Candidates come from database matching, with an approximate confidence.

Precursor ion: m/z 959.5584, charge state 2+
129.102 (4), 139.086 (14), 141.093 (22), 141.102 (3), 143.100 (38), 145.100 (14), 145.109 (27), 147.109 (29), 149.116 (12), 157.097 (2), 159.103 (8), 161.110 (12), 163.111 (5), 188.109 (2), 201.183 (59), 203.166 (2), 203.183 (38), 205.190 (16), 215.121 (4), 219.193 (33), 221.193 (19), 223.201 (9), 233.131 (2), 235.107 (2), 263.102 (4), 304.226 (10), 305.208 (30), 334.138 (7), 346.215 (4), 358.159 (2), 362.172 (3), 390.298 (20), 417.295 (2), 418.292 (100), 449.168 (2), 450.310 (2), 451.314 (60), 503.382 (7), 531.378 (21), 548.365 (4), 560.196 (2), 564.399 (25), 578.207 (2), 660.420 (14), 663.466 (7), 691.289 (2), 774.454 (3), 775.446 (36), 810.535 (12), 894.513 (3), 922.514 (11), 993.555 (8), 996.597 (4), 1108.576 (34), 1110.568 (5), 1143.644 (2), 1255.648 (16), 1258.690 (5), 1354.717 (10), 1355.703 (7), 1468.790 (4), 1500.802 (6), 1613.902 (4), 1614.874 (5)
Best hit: (itraq8)-ILEDFADFVIK(itraq8)
ID confidence: very high
Chemical formula: C77[13C]14H144N18[15N]2O24; Calculated mass: 1917.1073 Da; Precursor error: -2.6 ppm; Share of listed intensity explained: 50%; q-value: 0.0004; Protein match: Heat shock protein DnaJ-like (MAE_24530, B0JHC3); Observed mass: 1917.102 Da
Explained peaks:
- y1, 451.314
- y2, 564.399
- y3, 663.466
- y4, 810.535
- y6, 996.597
- y8, 1258.690
- b1, 418.292
- b2, 531.378
- b3, 660.420
- b4, 775.446
- b5, 922.514
- b6, 993.555
- b7, 1108.576
- b8, 1255.648
- b9, 1354.717
- a1, 390.298
- a2, 503.382
- a5, 894.513
- internal-DF-CO, 235.107
- internal-DF, 263.102
- internal-DFA, 334.138
- internal-LED, 358.159
- internal-DFV, 362.172
- tag ion, 305.208

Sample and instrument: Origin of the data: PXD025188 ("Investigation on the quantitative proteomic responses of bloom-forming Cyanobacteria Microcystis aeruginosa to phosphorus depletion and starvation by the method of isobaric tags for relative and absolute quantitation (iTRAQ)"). The sample was obtained from Microcystis aeruginosa. Sample conditions: strain: FACHB-905; material: cells; medium: BG-11 with varied phosphorus; time: 7 days; mixed conditions: phosphorus 5.4 mg/L (2 replicates), 0.054 mg/L (3 replicates), 0 mg/L (3 replicates); fraction: SCX fraction 5. The peptides come from proteins digested with trypsin. MS2 spectra: HCD, acquired on Q Exactive HF.